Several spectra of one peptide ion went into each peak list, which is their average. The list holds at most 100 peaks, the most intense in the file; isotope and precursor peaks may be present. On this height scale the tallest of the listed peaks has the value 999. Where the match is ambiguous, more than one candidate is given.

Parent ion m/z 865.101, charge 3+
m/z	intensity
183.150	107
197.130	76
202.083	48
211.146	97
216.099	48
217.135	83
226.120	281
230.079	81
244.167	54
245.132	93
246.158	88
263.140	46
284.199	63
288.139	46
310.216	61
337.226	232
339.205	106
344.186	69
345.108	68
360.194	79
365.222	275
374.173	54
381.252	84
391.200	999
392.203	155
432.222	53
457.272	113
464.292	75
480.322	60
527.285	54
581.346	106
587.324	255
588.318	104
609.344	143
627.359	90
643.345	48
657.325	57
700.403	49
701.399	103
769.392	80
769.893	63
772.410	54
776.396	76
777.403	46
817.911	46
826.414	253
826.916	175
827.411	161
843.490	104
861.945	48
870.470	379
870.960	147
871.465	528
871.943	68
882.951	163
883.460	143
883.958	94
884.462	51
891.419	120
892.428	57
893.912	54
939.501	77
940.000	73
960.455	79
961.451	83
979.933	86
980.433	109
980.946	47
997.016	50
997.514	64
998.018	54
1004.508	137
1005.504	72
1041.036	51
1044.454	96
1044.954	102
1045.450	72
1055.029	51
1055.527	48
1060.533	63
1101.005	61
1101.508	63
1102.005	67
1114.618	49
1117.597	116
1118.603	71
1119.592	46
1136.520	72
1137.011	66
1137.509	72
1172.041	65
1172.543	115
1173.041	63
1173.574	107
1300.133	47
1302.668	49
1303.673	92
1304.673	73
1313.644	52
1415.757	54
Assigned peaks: 246.158 = y2, 432.222 = y4, 776.396 = y7, 891.419 = y8, 1004.508 = y9, 1117.597 = y10, 1303.673 = y11, 769.392 = y13²⁺, 826.414 = y14²⁺, 882.951 = y15²⁺, 939.501 = y16²⁺, 997.016 = y17²⁺, 643.345 = y11-H2O²⁺, 817.911 = y14-NH3²⁺, 1173.574 = y21-H2O²⁺, 769.893 = y13²⁺ M+1, 777.403 = y7 M+1, 826.916 = y14²⁺ M+1, 827.411 = y14²⁺ M+2, 883.460 = y15²⁺ M+1, 883.958 = y15²⁺ M+2, 884.462 = y15²⁺ M+3, 892.428 = y8 M+1, 940.000 = y16²⁺ M+1, 997.514 = y17²⁺ M+1, 998.018 = y17²⁺ M+2, 1005.504 = y9 M+1, 1118.603 = y10 M+1, 1119.592 = y10 M+2, 1304.673 = y11 M+1
Best match: TKAANDDLLNSFWLLDSEKGEAR
Conf.: 0.99
Formula: C113H177N31O39
Intensity explained: 26%
From protein: Autonomous glycyl radical cofactor (grcA, P68066)
Residues: 8-30

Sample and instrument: The origin of the sample is Escherichia coli. Acquired with HCD fragmentation.